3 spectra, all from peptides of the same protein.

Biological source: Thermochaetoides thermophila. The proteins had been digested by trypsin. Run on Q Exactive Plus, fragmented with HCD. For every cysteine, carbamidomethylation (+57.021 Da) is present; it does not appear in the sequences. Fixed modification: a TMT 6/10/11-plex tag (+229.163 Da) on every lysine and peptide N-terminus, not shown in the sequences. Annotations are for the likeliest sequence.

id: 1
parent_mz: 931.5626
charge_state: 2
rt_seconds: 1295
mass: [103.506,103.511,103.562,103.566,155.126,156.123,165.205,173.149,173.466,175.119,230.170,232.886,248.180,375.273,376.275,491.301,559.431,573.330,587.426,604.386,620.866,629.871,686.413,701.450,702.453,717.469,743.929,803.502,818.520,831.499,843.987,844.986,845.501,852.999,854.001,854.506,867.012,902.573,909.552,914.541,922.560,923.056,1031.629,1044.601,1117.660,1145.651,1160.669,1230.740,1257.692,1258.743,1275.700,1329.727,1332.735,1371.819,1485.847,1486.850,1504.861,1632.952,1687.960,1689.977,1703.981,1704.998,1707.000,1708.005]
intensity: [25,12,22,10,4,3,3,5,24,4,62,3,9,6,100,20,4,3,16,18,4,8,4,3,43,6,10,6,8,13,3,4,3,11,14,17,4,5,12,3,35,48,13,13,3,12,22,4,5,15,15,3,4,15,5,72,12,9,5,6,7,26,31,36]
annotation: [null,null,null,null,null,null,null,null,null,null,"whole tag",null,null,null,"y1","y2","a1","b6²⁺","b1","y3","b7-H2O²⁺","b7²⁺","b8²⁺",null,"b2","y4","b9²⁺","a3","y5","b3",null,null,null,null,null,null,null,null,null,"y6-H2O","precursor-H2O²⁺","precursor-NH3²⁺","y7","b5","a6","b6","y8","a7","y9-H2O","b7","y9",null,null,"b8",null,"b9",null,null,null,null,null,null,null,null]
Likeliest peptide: KDEVNTLLDK 0.99

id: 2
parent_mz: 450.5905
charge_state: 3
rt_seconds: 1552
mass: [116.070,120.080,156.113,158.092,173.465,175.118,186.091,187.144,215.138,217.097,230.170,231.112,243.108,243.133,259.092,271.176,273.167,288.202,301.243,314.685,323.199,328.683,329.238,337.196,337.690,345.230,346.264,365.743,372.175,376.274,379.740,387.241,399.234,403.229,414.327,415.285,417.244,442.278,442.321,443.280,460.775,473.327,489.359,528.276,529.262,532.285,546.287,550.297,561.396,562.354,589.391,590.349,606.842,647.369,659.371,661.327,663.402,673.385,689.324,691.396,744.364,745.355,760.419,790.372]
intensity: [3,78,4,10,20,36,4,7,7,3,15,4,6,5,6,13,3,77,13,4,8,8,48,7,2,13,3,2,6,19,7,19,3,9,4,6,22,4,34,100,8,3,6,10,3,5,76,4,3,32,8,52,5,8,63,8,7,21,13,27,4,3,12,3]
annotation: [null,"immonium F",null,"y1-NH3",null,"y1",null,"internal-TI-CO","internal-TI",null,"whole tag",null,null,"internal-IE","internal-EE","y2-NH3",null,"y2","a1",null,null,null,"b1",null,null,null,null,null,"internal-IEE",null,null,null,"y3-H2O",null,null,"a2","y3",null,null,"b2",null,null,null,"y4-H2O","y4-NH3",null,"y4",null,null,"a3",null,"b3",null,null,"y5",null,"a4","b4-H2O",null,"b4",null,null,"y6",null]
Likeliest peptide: VNFTIEEIR 0.99

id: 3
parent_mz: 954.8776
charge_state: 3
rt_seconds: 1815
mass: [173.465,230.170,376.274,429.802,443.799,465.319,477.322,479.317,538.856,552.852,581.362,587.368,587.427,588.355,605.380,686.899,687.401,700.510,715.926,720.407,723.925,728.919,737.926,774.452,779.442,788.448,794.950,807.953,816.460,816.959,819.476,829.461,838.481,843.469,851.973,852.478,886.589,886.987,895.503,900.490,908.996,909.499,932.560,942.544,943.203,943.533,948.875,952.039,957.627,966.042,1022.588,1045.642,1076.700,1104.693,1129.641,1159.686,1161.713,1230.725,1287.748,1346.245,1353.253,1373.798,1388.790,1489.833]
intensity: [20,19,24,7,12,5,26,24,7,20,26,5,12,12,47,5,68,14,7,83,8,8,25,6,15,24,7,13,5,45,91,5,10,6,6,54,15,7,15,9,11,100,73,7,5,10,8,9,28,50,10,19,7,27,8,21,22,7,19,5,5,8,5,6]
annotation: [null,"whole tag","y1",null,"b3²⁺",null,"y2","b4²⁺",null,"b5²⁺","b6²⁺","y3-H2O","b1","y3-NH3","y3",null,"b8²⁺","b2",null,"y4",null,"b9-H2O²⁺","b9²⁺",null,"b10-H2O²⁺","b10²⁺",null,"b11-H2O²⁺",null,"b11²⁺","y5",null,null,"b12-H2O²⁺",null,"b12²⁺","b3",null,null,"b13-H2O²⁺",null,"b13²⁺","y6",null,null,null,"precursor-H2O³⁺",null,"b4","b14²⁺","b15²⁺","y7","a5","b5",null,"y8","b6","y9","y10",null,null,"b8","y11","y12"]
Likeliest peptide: KIWAFGPDTTGANLLVDQTK 0.99

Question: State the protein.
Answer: Elongation factor 2 (CTHT_0033570, G0S5T7, Chaetomium thermophilum).

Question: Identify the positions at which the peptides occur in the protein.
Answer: VNFTIEEIR (2-10), KDEVNTLLDK (295-304), KIWAFGPDTTGANLLVDQTK (634-653).

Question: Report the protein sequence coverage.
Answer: In residues: 39 of 845, or 5%.